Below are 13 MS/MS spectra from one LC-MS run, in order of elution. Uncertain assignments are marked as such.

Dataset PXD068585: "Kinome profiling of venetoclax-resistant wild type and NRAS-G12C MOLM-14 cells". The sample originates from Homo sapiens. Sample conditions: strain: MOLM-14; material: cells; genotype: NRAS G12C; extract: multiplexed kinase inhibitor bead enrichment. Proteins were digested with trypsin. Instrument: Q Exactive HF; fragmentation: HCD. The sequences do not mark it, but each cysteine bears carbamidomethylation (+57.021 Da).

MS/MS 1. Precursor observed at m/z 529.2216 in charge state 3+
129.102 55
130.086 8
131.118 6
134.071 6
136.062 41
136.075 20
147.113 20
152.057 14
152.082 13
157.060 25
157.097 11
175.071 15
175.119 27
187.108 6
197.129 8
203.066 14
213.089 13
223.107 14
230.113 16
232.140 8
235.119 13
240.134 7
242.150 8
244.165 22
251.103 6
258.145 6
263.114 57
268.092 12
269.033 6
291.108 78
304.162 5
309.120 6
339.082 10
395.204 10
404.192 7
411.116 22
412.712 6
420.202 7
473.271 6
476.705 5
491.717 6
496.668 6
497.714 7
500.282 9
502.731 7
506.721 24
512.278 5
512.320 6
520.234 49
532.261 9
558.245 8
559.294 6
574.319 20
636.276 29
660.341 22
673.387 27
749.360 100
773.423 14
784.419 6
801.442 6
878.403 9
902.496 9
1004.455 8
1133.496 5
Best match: SDSYETENQHYGR
How sure: 90%
Calculated monoisotopic mass: 1584.6441 Da
Mass error: -0.7 ppm
Source protein: Inositol polyphosphate multikinase (IPMK, Q8NFU5)
Measured neutral mass: 1584.643 Da
Matched peaks: 175.119 y1, 136.075 immonium Y, 175.071 a2, 203.066 b2, 395.204 y3, 532.261 y4, 1004.455 y8, 232.140 y2, 558.245 y9-H2O^2, 502.731 y8^2, 1133.496 y9

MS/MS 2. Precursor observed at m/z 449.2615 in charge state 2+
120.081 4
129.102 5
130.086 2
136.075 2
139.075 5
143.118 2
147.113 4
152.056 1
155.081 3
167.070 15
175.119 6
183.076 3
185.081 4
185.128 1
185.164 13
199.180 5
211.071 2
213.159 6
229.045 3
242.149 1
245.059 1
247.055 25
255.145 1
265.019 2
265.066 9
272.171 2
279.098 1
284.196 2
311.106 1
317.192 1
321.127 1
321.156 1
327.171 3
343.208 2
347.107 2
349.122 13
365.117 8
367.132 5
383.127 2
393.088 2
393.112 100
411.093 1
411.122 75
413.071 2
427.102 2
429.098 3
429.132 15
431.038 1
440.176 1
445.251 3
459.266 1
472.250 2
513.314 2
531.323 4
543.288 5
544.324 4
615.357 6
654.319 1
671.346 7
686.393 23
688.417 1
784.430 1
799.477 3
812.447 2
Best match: LLQAEAPR
How sure: 90%
Calculated monoisotopic mass: 896.5080 Da
Mass error: +0.5 ppm
Source protein: Spliceosome associated factor 3, U4/U6 recycling protein (SART3, Q15020)
Measured neutral mass: 896.508 Da
Matched peaks: 671.346 y6, 175.119 y1, 199.180 a2, 543.288 y5, 327.171 y6-H2O^2, 343.208 y3, 272.171 y2, 472.250 y4, 654.319 y6-NH3, 255.145 y2-NH3, 784.430 y7

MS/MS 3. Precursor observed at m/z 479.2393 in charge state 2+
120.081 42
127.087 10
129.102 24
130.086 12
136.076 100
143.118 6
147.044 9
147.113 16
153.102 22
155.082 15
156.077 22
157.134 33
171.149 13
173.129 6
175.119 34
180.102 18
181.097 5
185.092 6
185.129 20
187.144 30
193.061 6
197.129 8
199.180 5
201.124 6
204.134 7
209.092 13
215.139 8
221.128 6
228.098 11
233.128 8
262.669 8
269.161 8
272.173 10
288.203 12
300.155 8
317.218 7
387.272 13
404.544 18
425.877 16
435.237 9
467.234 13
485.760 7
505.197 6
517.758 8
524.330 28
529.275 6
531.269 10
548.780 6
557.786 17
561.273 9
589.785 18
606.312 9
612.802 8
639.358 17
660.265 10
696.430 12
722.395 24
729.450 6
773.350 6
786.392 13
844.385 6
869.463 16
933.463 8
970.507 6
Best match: LALDM(+15.99)EIH
How sure: 85%
Calculated monoisotopic mass: 956.4637 Da
Mass error: +0.3 ppm
Source protein: Prelamin-A/C (LMNA, P02545)
Measured neutral mass: 956.464 Da
Matched peaks: 157.134 a2, 156.077 y1, 185.129 b2, 660.265 y5, 269.161 y2, 844.385 y7, 773.350 y6

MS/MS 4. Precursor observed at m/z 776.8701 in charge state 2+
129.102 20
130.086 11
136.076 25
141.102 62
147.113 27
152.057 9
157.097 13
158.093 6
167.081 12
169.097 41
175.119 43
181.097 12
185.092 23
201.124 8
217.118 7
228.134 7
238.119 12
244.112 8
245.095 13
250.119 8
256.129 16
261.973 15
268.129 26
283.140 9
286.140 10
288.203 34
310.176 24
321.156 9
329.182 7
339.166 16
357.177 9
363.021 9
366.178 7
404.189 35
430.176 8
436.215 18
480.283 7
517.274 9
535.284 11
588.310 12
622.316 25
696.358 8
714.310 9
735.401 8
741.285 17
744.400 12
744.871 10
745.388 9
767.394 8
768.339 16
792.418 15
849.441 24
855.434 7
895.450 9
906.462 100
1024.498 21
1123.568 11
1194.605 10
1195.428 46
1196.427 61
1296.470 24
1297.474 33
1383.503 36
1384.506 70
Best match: M(+15.99)PNAVEQASEAVYK
How sure: 98%
Calculated monoisotopic mass: 1551.7239 Da
Mass error: +1.1 ppm
Source protein: FAD synthase (FLAD1, Q8NFF5)
Measured neutral mass: 1551.726 Da
Matched peaks: 147.113 y1, 136.076 immonium Y, 310.176 y2, 1024.498 y9, 129.102 y1-H2O, 768.339 b7-H2O, 245.095 b2, 181.097 b2-CH4SO, 130.086 y1-NH3, 1123.568 y10, 1194.605 y11, 744.871 parent-CH4SO^2, 895.450 y8, 430.176 b4, 767.394 y7, 696.358 y6, 366.178 b4-CH4SO, 480.283 y4

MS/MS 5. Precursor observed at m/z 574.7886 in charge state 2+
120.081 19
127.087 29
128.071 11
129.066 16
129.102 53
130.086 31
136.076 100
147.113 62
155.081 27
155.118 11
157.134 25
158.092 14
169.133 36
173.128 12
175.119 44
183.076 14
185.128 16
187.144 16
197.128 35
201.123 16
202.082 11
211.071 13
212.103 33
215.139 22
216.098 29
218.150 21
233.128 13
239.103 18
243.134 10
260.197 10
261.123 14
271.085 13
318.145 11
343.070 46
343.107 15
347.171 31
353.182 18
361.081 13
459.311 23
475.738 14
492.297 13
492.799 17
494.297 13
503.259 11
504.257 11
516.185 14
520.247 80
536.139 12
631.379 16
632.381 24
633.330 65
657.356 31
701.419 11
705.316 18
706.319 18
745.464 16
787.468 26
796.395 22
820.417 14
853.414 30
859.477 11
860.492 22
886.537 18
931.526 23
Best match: (+42.01)-VGPGYLGSGGSR
How sure: 90%
Calculated monoisotopic mass: 1147.5622 Da
Mass error: +0.4 ppm
Source protein: Proto-oncogene tyrosine-protein kinase receptor Ret (RET, P07949)
Measured neutral mass: 1147.563 Da
Matched peaks: 136.076 immonium Y, 520.247 y6, 633.330 y7, 175.119 y1, 212.103 GPG internal, 853.414 y9, 796.395 y8, 353.182 b4, 475.738 y10^2, 158.092 y1-NH3, 202.082 GSG internal, 318.145 PGY internal

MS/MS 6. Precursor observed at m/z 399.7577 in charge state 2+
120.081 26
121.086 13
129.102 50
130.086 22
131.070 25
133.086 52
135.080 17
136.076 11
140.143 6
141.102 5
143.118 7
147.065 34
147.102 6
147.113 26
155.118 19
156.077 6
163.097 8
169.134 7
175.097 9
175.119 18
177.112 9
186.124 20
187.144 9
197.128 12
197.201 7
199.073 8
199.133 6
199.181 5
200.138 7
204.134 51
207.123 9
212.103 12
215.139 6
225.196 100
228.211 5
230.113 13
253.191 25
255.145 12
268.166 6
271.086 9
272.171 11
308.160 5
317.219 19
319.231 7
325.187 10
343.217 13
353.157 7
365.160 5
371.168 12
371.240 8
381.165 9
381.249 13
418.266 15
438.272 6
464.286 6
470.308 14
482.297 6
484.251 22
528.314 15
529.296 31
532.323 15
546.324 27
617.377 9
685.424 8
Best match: unknown
Measured neutral mass: 797.501 Da

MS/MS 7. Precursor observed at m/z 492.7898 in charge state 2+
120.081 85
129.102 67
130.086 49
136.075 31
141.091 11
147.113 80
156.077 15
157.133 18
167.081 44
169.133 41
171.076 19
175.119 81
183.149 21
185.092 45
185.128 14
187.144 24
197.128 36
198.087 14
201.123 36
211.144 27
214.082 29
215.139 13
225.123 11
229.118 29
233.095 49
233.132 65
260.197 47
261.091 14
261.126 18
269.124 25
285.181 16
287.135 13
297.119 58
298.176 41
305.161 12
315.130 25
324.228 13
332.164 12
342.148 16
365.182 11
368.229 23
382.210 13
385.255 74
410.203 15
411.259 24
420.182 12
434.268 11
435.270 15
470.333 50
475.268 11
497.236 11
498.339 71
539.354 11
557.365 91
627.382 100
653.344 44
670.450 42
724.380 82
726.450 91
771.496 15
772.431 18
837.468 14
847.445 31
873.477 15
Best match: (+42.01)-GNTISPIIK
How sure: 90%
Calculated monoisotopic mass: 983.5651 Da
Mass error: -0.1 ppm
Source protein: Amidophosphoribosyltransferase (PPAT, Q06203)
Measured neutral mass: 983.565 Da
Matched peaks: 557.365 y5, 147.113 y1, 129.102 y1-H2O, 297.119 b3-H2O, 470.333 y4, 130.086 y1-NH3, 260.197 y2, 670.450 y6, 298.176 ISP internal, 214.082 b2, 315.130 b3, 411.259 ISPI internal, 410.203 b4-H2O, 771.496 y7, 324.228 PII internal, 287.135 a3, 539.354 y5-H2O, 497.236 b5-H2O, 434.268 y8-H2O^2

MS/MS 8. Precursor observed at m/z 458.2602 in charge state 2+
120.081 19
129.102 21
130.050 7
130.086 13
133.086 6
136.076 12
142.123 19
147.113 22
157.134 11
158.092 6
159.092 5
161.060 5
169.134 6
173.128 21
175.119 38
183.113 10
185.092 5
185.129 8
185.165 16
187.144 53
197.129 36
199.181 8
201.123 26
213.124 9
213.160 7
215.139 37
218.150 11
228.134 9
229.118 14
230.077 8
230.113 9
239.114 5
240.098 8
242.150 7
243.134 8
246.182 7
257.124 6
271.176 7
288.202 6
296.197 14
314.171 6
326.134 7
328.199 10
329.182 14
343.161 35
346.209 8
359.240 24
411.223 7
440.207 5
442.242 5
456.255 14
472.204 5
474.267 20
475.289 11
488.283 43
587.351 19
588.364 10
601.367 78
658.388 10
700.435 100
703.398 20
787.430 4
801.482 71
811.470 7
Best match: (+42.01)-GIDLTQVK
How sure: 35%
Measured neutral mass: 914.506 Da
Matched peaks: 147.113 y1, 129.102 y1-H2O, 703.398 y6, 130.086 y1-NH3, 475.289 y4, 213.124 b2, 185.129 a2, 246.182 y2

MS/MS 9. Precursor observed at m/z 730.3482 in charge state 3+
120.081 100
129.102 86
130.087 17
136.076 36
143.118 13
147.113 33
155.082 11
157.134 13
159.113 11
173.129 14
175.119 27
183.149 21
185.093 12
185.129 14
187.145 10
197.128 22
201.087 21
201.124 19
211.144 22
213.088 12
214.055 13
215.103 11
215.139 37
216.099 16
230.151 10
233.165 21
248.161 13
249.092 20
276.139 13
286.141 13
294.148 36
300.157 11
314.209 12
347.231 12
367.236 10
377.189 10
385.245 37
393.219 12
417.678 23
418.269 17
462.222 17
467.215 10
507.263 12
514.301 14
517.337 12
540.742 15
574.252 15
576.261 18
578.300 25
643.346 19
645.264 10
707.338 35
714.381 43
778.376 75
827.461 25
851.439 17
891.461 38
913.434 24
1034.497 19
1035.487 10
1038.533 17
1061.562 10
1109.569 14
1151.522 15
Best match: TMKPGSM(+31.99)SVEAFLAEANVM(+15.99)K
How sure: 70%
Could also be: TM(+31.99)KPGSMSVEAFLAEANVM(+15.99)K, 10%
The peaks do not settle the modification site.
Source protein: Tyrosine-protein kinase HCK (HCK, P08631)
Measured neutral mass: 2188.023 Da
Matched peaks for the first candidate: 120.081 immonium F, 129.102 y1-H2O, 778.376 y7, 714.381 y7-CH4SO, 891.461 y8, 294.148 y2, 707.338 y6, 147.113 y1, 827.461 y8-CH4SO, 578.300 y5, 417.678 b8-H2O^2, 643.346 y6-CH4SO, 576.261 b11^2, 130.087 y1-NH3, 1038.533 y9, 540.742 b10^2, 1151.522 b11, 1109.569 y10, 514.301 y5-CH4SO, 276.139 y2-H2O, 393.219 y3, 507.263 y4, 300.157 VEA internal, 1035.487 y19-H2O^2, 230.151 y2-CH4SO, 467.215 b9-H2O^2

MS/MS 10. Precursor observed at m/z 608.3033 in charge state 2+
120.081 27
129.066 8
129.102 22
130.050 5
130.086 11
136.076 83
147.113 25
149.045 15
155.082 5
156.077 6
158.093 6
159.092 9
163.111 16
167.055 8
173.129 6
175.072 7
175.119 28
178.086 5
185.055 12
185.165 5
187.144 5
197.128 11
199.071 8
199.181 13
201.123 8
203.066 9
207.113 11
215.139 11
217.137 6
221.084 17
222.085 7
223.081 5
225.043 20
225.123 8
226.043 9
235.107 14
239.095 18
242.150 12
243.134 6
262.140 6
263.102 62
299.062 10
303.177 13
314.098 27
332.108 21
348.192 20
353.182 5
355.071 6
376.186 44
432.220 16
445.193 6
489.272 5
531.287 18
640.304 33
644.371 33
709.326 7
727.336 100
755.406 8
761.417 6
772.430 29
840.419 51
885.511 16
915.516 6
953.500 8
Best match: (+42.01)-GYLISGSSYAR
How sure: 85%
Calculated monoisotopic mass: 1214.5932 Da
Mass error: -0.9 ppm
Source protein: Cullin-associated NEDD8-dissociated protein 1 (CAND1, Q86VP6)
Measured neutral mass: 1214.592 Da
Matched peaks: 727.336 y7, 136.076 immonium Y, 263.102 b2, 840.419 y8, 376.186 b3, 640.304 y6, 175.119 y1, 348.192 a3, 235.107 a2, 953.500 y9, 201.123 IS internal, 175.072 SS internal, 709.326 y7-H2O, 173.129 IS-CO internal, 158.093 y1-NH3, 489.272 b4

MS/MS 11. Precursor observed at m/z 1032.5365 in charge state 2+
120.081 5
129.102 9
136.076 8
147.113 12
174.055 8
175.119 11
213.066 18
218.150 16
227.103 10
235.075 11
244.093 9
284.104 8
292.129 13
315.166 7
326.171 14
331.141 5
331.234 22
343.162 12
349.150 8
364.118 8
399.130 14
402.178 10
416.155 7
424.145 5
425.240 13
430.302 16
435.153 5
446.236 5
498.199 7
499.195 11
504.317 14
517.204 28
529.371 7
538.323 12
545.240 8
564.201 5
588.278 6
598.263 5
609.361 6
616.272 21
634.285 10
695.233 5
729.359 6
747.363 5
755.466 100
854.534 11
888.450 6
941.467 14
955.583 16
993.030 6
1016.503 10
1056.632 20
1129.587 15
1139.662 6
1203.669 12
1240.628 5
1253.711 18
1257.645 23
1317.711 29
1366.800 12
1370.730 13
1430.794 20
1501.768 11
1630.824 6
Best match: TW(+3.99)GADVINM(+15.99)TTVPEVVLAK
How sure: 90%
Calculated monoisotopic mass: 2063.0609 Da
Mass error: -1.2 ppm
Source protein: S-methyl-5'-thioadenosine phosphorylase (MTAP, Q13126)
Measured neutral mass: 2063.058 Da
Matched peaks: 755.466 y7, 1317.711 y12, 517.204 b5-H2O, 331.234 y3, 616.272 b6-H2O, 1430.794 y13, 1056.632 y10, 1253.711 y12-CH4SO, 218.150 y2, 955.583 y9, 430.302 y4, 326.171 VPE internal, 425.240 VPEV internal, 292.129 b2, 147.113 y1, 1366.800 y13-CH4SO, 343.162 GADV internal, 538.323 PEVVL internal, 1203.669 y11, 854.534 y8, 227.103 PE internal, 634.285 b6, 402.178 b4-H2O, 244.093 GAD internal, 129.102 y1-H2O, 349.150 b3, 529.371 y5, 609.361 PEVVLA internal, 729.359 b7-H2O, 1139.662 y11-CH4SO, 331.141 b3-H2O, 747.363 b7

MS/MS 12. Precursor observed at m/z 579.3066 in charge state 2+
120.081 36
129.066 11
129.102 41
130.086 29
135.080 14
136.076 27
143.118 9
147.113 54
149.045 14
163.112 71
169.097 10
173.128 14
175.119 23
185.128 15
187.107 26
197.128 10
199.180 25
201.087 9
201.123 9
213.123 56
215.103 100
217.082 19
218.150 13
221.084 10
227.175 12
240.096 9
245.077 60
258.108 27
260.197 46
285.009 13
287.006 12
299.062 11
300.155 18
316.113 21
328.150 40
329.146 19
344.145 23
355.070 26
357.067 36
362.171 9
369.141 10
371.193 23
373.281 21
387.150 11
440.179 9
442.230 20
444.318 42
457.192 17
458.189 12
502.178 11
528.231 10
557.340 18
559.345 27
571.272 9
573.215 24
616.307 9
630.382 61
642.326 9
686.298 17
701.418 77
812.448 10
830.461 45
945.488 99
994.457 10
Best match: (+42.01)-AVDEAADALLK
How sure: 90%
Calculated monoisotopic mass: 1156.5976 Da
Mass error: +0.9 ppm
Source protein: MICOS complex subunit MIC60 (IMMT, Q16891)
Measured neutral mass: 1156.599 Da
Matched peaks: 215.103 VD internal, 945.488 y9, 701.418 y7, 630.382 y6, 245.077 DE internal, 213.123 b2, 147.113 y1, 260.197 y2, 830.461 y8, 444.318 y4, 129.102 y1-H2O, 328.150 b3, 130.086 y1-NH3, 258.108 AAD internal, 559.345 y5, 187.107 VD-CO internal, 199.180 LL-CO internal, 344.145 VDE internal, 371.193 ADAL internal, 373.281 y3, 316.113 DEA internal, 217.082 DE-CO internal, 329.146 AADA internal, 300.155 a3, 457.192 b4, 185.128 a2, 227.175 LL internal, 387.150 DEAA internal, 528.231 b5, 812.448 y8-H2O, 201.087 EA internal

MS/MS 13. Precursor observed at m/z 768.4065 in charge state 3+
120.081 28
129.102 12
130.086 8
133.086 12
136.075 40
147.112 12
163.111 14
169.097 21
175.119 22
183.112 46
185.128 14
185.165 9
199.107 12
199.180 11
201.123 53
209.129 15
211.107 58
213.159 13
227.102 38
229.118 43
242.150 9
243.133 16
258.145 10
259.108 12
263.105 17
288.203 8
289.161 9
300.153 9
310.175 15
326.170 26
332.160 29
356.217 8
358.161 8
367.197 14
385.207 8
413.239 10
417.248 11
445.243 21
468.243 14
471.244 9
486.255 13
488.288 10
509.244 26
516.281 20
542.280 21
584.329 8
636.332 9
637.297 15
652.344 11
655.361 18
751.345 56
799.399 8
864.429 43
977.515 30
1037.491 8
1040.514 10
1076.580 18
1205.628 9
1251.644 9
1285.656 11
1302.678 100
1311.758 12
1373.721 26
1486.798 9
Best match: (+42.01)-SVVGTPAYLAPEVLLNQGYNR
How sure: 85%
Calculated monoisotopic mass: 2302.1957 Da
Mass error: +0.8 ppm
Source protein: Serine/threonine-protein kinase D2 (PRKD2, Q9BZL6)
Measured neutral mass: 2302.198 Da
Matched peaks: 1302.678 y11, 211.107 b2-H2O, 751.345 y6, 201.123 a2, 864.429 y7, 229.118 b2, 136.075 immonium Y, 227.102 PE internal, 977.515 y8, 332.160 PAY internal, 326.170 PEV internal, 1373.721 y12, 509.244 y4, 175.119 y1, 169.097 PA internal, 445.243 PAYL internal, 516.281 PAYLA internal, 1076.580 y9, 310.175 b3-H2O, 637.297 y5, 367.197 b4-H2O, 468.243 b5-H2O, 185.128 LA internal, 213.159 VL internal, 486.255 b5, 199.107 TP internal, 1285.656 y11-NH3, 258.145 VGT internal, 636.332 b7-H2O, 185.165 VL-CO internal, 289.161 y2, 1486.798 y13, 1205.628 y10, 799.399 b8-H2O, 385.207 b4